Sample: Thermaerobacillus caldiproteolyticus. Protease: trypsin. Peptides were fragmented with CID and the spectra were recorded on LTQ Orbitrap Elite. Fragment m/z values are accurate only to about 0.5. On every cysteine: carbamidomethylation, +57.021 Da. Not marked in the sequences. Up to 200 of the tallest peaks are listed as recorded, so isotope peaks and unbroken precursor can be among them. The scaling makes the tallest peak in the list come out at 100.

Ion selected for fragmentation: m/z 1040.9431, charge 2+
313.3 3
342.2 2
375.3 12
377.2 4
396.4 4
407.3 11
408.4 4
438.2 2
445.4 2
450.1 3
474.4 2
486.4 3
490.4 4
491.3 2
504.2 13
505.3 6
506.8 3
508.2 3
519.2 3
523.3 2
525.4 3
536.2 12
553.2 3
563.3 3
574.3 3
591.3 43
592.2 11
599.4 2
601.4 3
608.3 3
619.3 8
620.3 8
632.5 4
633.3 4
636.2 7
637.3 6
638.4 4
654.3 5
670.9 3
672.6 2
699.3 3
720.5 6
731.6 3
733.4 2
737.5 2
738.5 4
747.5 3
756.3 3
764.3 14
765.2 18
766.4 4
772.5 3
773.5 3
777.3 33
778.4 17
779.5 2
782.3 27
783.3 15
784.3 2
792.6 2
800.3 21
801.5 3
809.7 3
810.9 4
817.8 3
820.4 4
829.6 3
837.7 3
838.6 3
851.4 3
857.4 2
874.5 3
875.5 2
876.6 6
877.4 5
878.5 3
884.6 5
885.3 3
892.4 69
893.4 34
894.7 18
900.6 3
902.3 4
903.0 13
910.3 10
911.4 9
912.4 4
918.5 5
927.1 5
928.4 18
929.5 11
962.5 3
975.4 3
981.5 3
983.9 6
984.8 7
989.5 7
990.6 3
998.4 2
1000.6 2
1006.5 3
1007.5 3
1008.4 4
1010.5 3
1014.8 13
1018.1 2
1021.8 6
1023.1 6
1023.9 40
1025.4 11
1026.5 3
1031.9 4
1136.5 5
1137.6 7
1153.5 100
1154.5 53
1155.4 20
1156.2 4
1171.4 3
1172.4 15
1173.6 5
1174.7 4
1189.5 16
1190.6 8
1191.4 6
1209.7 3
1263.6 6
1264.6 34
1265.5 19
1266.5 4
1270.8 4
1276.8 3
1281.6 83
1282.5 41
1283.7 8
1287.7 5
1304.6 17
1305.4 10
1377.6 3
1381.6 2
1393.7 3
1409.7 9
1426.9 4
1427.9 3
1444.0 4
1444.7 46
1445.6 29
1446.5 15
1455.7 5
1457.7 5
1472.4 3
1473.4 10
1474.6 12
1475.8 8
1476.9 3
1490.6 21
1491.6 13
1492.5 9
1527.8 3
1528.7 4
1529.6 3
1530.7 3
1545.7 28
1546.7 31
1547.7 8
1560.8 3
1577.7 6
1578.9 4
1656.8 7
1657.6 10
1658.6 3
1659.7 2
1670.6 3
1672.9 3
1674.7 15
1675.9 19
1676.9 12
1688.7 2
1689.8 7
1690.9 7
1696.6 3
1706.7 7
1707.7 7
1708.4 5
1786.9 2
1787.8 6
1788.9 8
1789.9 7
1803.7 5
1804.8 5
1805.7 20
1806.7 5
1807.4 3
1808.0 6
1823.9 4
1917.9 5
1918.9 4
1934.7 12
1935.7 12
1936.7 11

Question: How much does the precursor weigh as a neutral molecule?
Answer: The value is 2079.872 Da, the product of (m/z − 1.00728) and 2.

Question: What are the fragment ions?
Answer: [(375.3, "y3"), (504.2, "y4"), (591.3, "y5"), (777.3, "y6"), (892.4, "y7"), (1153.5, "y9"), (1281.6, "y10"), (1444.7, "y11"), (1545.7, "y12"), (1674.7, "y13"), (1803.7, "y14"), (407.3, "b3"), (536.2, "b4"), (800.3, "b6"), (928.4, "b7"), (1189.5, "b9"), (1304.6, "b10"), (1490.6, "b11"), (1706.7, "b13"), (1805.7, "b14"), (1934.7, "b15"), (574.3, "y5-NH3"), (1136.5, "y9-NH3"), (1263.6, "y10-H2O"), (1264.6, "y10-NH3"), (1528.7, "y12-NH3"), (764.3, "y12-H2O++"), (1656.8, "y13-H2O"), (1657.6, "y13-NH3"), (519.2, "b4-NH3"), (619.3, "b5-H2O"), (782.3, "b6-H2O"), (910.3, "b7-H2O"), (1025.4, "b8-NH3"), (1172.4, "b9-NH3"), (1688.7, "b13-H2O"), (1787.8, "b14-H2O"), (508.2, "a4"), (408.4, "b3 M+1"), (505.3, "y4 M+1"), (592.2, "y5 M+1"), (778.4, "y6 M+1"), (801.5, "b6 M+1"), (893.4, "y7 M+1"), (929.5, "b7 M+1"), (1026.5, "b8-NH3 M+1"), (1154.5, "y9 M+1"), (1173.6, "b9-NH3 M+1"), (1190.6, "b9 M+1"), (1265.5, "y10-NH3 M+1"), (1282.5, "y10 M+1"), (1305.4, "b10 M+1"), (1445.6, "y11 M+1"), (1491.6, "b11 M+1"), (1529.6, "y12-NH3 M+1"), (1546.7, "y12 M+1"), (1658.6, "y13-NH3 M+1"), (1707.7, "b13 M+1"), (1804.8, "y14 M+1"), (1806.7, "b14 M+1"), (1935.7, "b15 M+1")]

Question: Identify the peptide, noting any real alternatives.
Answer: NYEETYQNFDWSEVEK [0.99]

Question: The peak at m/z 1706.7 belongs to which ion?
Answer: The ion b13 accounts for m/z 1706.7: the first 13 residues (NYEETYQNFDWSE), charge 1+.

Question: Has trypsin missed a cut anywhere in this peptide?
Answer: None.

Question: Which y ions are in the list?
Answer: y3, y4, y5, y6, y7, y9, y10, y11, y12, y13 and y14.